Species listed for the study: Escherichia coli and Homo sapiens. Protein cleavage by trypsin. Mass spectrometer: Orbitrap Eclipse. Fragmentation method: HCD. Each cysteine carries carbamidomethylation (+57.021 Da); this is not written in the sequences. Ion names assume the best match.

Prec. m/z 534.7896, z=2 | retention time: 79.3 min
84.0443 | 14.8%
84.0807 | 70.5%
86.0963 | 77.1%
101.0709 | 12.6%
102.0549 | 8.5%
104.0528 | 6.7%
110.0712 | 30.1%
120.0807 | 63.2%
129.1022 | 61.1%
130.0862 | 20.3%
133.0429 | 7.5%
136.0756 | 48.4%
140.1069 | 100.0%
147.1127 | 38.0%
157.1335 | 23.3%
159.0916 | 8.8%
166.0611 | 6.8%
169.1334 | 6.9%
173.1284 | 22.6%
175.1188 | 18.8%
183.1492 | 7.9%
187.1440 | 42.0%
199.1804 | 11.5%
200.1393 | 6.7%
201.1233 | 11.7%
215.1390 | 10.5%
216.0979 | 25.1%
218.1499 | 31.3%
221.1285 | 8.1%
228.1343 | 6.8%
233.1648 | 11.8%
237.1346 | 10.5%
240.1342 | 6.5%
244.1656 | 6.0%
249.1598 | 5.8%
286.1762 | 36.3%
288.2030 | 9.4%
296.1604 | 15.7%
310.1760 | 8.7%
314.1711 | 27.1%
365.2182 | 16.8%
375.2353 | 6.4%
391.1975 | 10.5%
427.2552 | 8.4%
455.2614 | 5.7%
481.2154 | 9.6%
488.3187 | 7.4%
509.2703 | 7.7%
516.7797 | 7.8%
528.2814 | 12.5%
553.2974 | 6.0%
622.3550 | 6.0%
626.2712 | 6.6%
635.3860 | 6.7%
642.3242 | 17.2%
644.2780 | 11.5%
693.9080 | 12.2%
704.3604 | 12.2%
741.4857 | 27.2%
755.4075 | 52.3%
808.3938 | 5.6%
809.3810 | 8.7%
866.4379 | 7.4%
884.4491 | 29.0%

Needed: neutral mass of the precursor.
By the relation M = (m/z − 1.00728) × 2, M is 1067.565 Da.

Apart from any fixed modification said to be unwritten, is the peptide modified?
No, none to report.

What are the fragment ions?
84.04 (Imm-E-H2O) | 84.08 (Imm-K-NH3) | 86.10 (Imm-L/I) | 102.05 (Imm-E) | 120.08 (Imm-F) | 129.10 (y1-H2O) | 130.09 (y1-NH3) | 136.08 (Imm-Y) | 147.11 (y1) | 157.13 (a2) | 286.18 (a3) | 296.16 (b3-H2O) | 314.17 (b3) | 755.41 (y6) | 809.38 (b7) | 866.44 (y7-H2O) | 884.45 (y7)

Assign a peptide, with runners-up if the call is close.
IAENFAYIK
How sure: 0.95
Further peaks fit a co-eluting peptide: SHAVACVNQFIISR (3+, m/z 534.61): 175.12 (y1) | 375.24 (y3) | 488.32 (y4) | 626.27 (b6) | 635.39 (y5)